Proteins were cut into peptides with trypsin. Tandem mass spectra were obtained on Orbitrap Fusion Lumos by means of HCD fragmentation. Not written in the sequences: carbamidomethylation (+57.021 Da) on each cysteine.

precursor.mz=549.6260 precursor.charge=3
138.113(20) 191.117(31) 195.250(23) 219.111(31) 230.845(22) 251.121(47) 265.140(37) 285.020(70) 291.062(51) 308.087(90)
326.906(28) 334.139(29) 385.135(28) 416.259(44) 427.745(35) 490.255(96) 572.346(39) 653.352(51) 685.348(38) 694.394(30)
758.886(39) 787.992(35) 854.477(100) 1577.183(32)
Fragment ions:
  416.26 y4
  572.35 y6 +GV
  854.48 y9 +PNA
  427.75 y9^2
  219.11 b2 +AF
  334.14 b3 +D
  191.12 a2
Proposed sequence: AFDFAQLPNAGVGLAR
Match confidence: 90%
Lower-ranked matches: none
Molecular formula: C75H115N21O21
Calculated monoisotopic mass: 1645.8576 Da
Precursor error: -0.9 ppm
Bond coverage: 5 of 15
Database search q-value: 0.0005
Residues the ladder does not order: A1-F2, F4-L7, P8-A10, G11-V12, G13-R16